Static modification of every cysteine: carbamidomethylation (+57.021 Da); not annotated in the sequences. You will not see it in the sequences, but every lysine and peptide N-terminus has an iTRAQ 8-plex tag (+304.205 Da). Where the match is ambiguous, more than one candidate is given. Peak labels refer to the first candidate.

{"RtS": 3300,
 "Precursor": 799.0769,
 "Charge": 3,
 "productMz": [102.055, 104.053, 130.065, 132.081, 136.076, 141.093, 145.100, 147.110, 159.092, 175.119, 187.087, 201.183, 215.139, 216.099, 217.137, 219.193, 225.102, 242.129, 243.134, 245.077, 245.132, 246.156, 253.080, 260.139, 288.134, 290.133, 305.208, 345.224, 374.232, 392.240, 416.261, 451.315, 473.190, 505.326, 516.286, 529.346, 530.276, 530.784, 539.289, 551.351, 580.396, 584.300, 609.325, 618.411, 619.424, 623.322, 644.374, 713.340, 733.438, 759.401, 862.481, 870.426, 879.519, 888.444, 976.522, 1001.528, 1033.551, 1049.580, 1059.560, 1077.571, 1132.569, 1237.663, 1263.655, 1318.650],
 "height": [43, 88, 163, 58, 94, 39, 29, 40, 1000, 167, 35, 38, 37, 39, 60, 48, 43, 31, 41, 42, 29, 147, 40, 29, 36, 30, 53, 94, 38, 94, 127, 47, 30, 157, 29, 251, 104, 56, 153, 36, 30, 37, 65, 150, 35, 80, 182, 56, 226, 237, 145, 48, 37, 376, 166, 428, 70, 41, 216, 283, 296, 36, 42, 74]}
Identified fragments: Imm-E (102.055) | Imm-M (104.053) | Imm-W (159.092) | y1 (175.119) | int. LE-CO (215.139) | int. NT (216.099) | int. ML-CO (217.137) | int. LE (243.134) | int. DE (245.077) | int. ML (245.132) | y2 (246.156) | int. TW-CO (260.139) | int. TW (288.134) | y3 (345.224) | b1 (392.240) | y4 (416.261) | int. LEDD (473.190) | b2 (505.326) | y5 (529.346) | b3 (618.411) | y6 (644.374) | b4 (733.438) | y7 (759.401) | b5 (862.481) | y8-H2O (870.426) | y8 (888.444) | b6 (976.522) | y9 (1001.528) | a7 (1049.580) | b7-H2O (1059.560) | b7 (1077.571) | y10 (1132.569) | b8 (1263.655) | y11 (1318.650)
Leading candidate: SLLDENTWMLEDDLAVAR
Probability correct: 99%
Mods: only the fixed ones
Explained intensity: 77%
Neutral mass: 2394.209 Da
Specificity: one end was not made by the enzyme
Residues whose order the peaks leave open: none

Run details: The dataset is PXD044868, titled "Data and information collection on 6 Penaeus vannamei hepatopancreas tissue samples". The sample analysed here came from Penaeus vannamei. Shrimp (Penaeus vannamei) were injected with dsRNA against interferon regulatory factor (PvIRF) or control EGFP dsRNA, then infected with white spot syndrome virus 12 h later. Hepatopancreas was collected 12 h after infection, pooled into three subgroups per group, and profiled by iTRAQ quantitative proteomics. Sample conditions: material: hepatopancreas; treatment: white spot syndrome virus infection; time: 12 h post infection. Protein cleavage by trypsin. These spectra were measured on Q Exactive HF.